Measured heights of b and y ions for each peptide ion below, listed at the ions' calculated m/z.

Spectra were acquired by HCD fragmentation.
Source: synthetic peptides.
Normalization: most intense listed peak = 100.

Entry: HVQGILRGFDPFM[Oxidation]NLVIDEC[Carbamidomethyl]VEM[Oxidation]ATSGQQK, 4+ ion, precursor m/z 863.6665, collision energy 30
- 147.113	25% <y_1>
- 237.135	28% <b_2>
- 275.171	10% <y_2>
- 460.251	20% <y_4>
- 505.591	19% <b_13 3+>
- 543.605	15% <b_14 3+>
- 547.283	30% <y_5>
- 562.304	26% <b_10 2+>
- 581.300	32% <b_15 3+>
- 648.331	45% <y_6>
- 684.365	31% <b_12 2+>
- 719.368	42% <y_7>
- 757.882	35% <b_13 2+>
- 814.904	68% <b_14 2+>
- 866.404	25% <y_8>
- 871.446	96% <b_15 2+>
- 920.980	100% <b_16 2+>
- 977.522	40% <b_17 2+>
- 995.446	44% <y_9>
- 1035.036	23% <b_18 2+>
- 1094.515	21% <y_10>
- 1099.557	16% <b_19 2+>
- 1123.601	33% <b_10>
- 1179.572	13% <b_20 2+>
- 1229.106	11% <b_21 2+>
- 1498.615	11% <y_13>
- 1611.699	12% <y_14>

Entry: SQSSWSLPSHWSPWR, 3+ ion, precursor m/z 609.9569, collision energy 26
- 175.119	4% <y_1>
- 216.098	47% <b_2>
- 303.130	7% <b_3>
- 361.198	8% <y_2>
- 390.162	1% <b_4>
- 434.714	1% <y_6 2+>
- 458.251	4% <y_3>
- 526.757	32% <y_8 2+>
- 545.283	6% <y_4>
- 583.299	11% <y_9 2+>
- 626.815	26% <y_10 2+>
- 719.854	28% <y_11 2+>
- 731.362	8% <y_5>
- 763.370	31% <y_12 2+>
- 806.886	100% <y_13 2+>
- 868.421	3% <y_6>
- 1052.506	29% <y_8>
- 1252.622	1% <y_10>

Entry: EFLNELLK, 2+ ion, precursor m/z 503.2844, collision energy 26
- 147.113	33% <y_1>
- 260.197	23% <y_2>
- 277.118	13% <b_2>
- 365.229	21% <y_6 2+>
- 373.281	17% <y_3>
- 390.202	1% <b_3>
- 438.763	4% <y_7 2+>
- 502.324	30% <y_4>
- 504.245	2% <b_4>
- 616.366	100% <y_5>
- 729.451	69% <y_6>
- 746.372	1% <b_6>
- 859.456	1% <b_7>
- 876.519	4% <y_7>

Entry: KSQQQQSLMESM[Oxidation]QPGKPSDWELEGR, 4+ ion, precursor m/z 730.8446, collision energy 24
- 175.119	3% <y_1>
- 232.140	8% <y_2>
- 300.659	7% <b_5 2+>
- 344.193	5% <b_3>
- 361.183	9% <y_3>
- 364.688	9% <b_6 2+>
- 408.204	26% <b_7 2+>
- 464.746	14% <b_8 2+>
- 472.251	7% <b_4>
- 474.267	21% <y_4>
- 530.266	6% <b_9 2+>
- 544.754	9% <y_9 2+>
- 549.259	6% <y_14 3+>
- 578.270	11% <y_15 3+>
- 594.788	11% <b_10 2+>
- 600.310	12% <b_5>
- 603.310	10% <y_5>
- 608.801	3% <y_10 2+>
- 621.284	3% <y_16 3+>
- 637.312	3% <y_11 2+>
- 638.304	9% <b_11 2+>
- 664.965	17% <y_17 3+>
- 685.839	100% <y_12 2+>
- 702.659	4% <y_18 3+>
- 711.330	6% <b_19 3+>
- 711.821	4% <b_12 2+>
- 728.369	14% <b_6>
- 749.868	11% <y_13 2+>
- 775.851	8% <b_13 2+>
- 789.389	10% <y_6>
- 815.401	32% <b_7>
- 823.386	26% <y_14 2+>
- 824.377	11% <b_14 2+>
- 866.902	58% <y_15 2+>
- 902.415	2% <y_23 3+>
- 904.416	5% <y_7>
- 916.935	4% <b_16 2+>
- 928.485	41% <b_8>
- 931.423	64% <y_16 2+>
- 931.425	64% <y_24 3+>
- 965.461	7% <b_17 2+>
- 991.448	4% <y_8>
- 996.943	93% <y_17 2+>
- 1053.485	17% <y_18 2+>
- 1059.525	15% <b_9>
- 1066.491	6% <b_19 2+>
- 1088.501	24% <y_9>
- 1097.001	13% <y_19 2+>
- 1188.568	9% <b_10>
- 1224.052	4% <b_21 2+>
- 1275.600	4% <b_11>
- 1370.670	4% <y_12>

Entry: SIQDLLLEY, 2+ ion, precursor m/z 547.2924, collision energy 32
- 182.081	100% <y_1>
- 201.123	16% <b_2>
- 311.124	6% <y_2>
- 329.182	6% <b_3>
- 424.208	5% <y_3>
- 444.209	19% <b_4>
- 557.293	27% <b_5>
- 670.377	17% <b_6>
- 783.461	5% <b_7>

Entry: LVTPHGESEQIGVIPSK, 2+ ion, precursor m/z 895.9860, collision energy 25
- 147.113	3% <y_1>
- 213.160	10% <b_2>
- 234.145	3% <y_2>
- 314.207	6% <b_3>
- 331.198	100% <y_3>
- 411.260	1% <b_4>
- 444.282	22% <y_4>
- 543.350	1% <y_5>
- 548.319	6% <b_5>
- 600.372	7% <y_6>
- 605.341	2% <b_6>
- 624.815	8% <b_12 2+>
- 674.349	6% <b_13 2+>
- 690.859	19% <y_13 2+>
- 713.456	3% <y_7>
- 730.891	16% <b_14 2+>
- 734.383	4% <b_7>
- 739.386	80% <y_14 2+>
- 789.910	32% <y_15 2+>
- 821.415	2% <b_8>
- 839.444	2% <y_16 2+>
- 841.514	3% <y_8>
- 950.458	1% <b_9>
- 970.557	1% <y_9>
- 1057.589	4% <y_10>
- 1078.516	5% <b_10>
- 1186.631	3% <y_11>
- 1191.600	7% <b_11>
- 1243.653	11% <y_12>
- 1248.622	7% <b_12>
- 1347.690	15% <b_13>
- 1380.712	3% <y_13>
- 1460.774	39% <b_14>
- 1477.765	7% <y_14>
- 1578.812	1% <y_15>

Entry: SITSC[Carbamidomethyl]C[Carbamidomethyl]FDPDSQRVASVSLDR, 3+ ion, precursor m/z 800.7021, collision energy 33
- 175.119	18% <y_1>
- 201.123	15% <b_2>
- 302.171	4% <b_3>
- 609.333	24% <y_11 2+>
- 715.373	100% <y_13 2+>
- 747.400	2% <y_7>
- 772.887	9% <y_14 2+>
- 846.421	16% <y_15 2+>
- 926.436	15% <y_16 2+>
- 1006.452	11% <y_17 2+>
- 1049.968	10% <y_18 2+>
- 1100.491	12% <y_19 2+>

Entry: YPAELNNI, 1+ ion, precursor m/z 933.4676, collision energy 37
- 132.102	2% <y_1>
- 246.145	11% <y_2>
- 261.123	100% <b_2>
- 332.160	70% <b_3>
- 360.188	5% <y_3>
- 461.203	90% <b_4>
- 574.287	11% <b_5>
- 688.330	7% <b_6>
- 770.404	2% <y_7>

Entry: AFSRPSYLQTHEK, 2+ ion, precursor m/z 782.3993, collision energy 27
- 147.113	4% <y_1>
- 276.155	14% <y_2>
- 413.214	15% <y_3>
- 462.246	11% <b_4>
- 514.262	11% <y_4>
- 576.296	5% <b_10 2+>
- 644.825	33% <b_11 2+>
- 673.347	3% <y_11 2+>
- 709.347	100% <b_12 2+>
- 809.394	4% <b_7>
- 922.478	10% <b_8>
- 1050.537	21% <b_9>
- 1102.553	12% <y_9>
- 1151.584	32% <b_10>
- 1288.643	12% <b_11>

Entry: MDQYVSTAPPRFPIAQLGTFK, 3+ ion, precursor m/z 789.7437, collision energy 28
- 147.113	3% <y_1>
- 247.075	9% <b_2>
- 294.181	5% <y_2>
- 375.133	32% <b_3>
- 395.229	1% <y_3>
- 452.250	4% <y_4>
- 538.197	16% <b_4>
- 565.334	3% <y_5>
- 637.265	5% <b_5>
- 687.898	2% <y_12 2+>
- 736.425	56% <y_13 2+>
- 764.430	3% <y_7>
- 771.943	19% <y_14 2+>
- 822.467	23% <y_15 2+>
- 865.983	100% <y_16 2+>
- 915.517	53% <y_17 2+>
- 974.567	2% <y_9>
- 997.049	30% <y_18 2+>
- 1061.078	10% <y_19 2+>
- 1111.059	2% <b_20 2+>
- 1118.592	8% <y_20 2+>

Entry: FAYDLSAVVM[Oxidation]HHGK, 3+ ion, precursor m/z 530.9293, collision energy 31
- 147.113	28% <y_1>
- 204.134	14% <y_2>
- 219.113	53% <b_2>
- 341.193	13% <y_3>
- 412.216	4% <y_7 2+>
- 478.252	12% <y_4>
- 491.250	30% <y_9 2+>
- 547.792	36% <y_10 2+>
- 605.306	39% <y_11 2+>
- 625.287	19% <y_5>
- 686.838	100% <y_12 2+>
- 722.356	45% <y_13 2+>
- 724.356	37% <y_6>
- 823.424	25% <y_7>
- 894.461	20% <y_8>
- 981.493	21% <y_9>